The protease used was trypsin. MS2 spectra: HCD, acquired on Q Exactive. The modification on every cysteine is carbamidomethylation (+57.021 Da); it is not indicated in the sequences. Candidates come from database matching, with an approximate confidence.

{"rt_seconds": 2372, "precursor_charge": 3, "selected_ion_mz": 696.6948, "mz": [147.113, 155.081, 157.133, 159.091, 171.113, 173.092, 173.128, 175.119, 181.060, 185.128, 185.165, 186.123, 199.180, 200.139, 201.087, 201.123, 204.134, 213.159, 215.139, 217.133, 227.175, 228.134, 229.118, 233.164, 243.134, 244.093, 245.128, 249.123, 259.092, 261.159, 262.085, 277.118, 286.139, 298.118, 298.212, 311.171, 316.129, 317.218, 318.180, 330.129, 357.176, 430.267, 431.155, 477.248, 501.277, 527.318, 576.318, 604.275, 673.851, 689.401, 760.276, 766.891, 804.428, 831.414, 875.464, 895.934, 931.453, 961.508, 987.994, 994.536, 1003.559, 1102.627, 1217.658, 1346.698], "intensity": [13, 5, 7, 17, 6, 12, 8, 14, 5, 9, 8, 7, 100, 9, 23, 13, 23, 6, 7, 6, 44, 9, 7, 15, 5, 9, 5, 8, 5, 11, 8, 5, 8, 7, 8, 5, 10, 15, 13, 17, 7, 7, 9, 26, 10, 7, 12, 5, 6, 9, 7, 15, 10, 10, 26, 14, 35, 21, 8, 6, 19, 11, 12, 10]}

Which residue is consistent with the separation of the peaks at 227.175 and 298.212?
The match is alanine (A): gap 71.037, residue mass 71.037.

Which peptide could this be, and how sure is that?
LLAEEWEDVKADIVCLGK (confidence 0.99)

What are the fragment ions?
y1 +K (147.113), y2 +G (204.134), y3 +L (317.218), y4 +C (477.248), y5 +V (576.318), y6 +I (689.401), y7 +D (804.428), y8 +A (875.464), y9 +K (1003.559), y10 +V (1102.627), y11 +D (1217.658), y12 +E (1346.698), y12++ (673.851), y13++ +W (766.891), y14++ +E (831.414), y15++ +E (895.934), y16++ +A (931.453), y17++ +L (987.994), b2 +LL (227.175), b3 +A (298.212), y2-H2O (186.123), a2 (199.180), LA-CO internal (157.133), LG internal (171.113), AE-CO internal (173.092), LA internal (185.128), IV-CO internal (185.165), KA internal (200.139), AE internal (201.087), DI-CO internal (201.123), IV internal (213.159), DI internal (229.118), EE internal (259.092), EW-H2O internal (298.118), EW internal (316.129), AEE internal (330.129), WED internal (431.155), imm W (159.091)

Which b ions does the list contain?
b2 and b3.

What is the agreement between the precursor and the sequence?
That is an error of +0.8 ppm, since the calculated m/z is 696.6942.

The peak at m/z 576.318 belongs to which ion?
m/z 576.318 represents y5, namely the last 5 residues (VCLGK), charge 1+.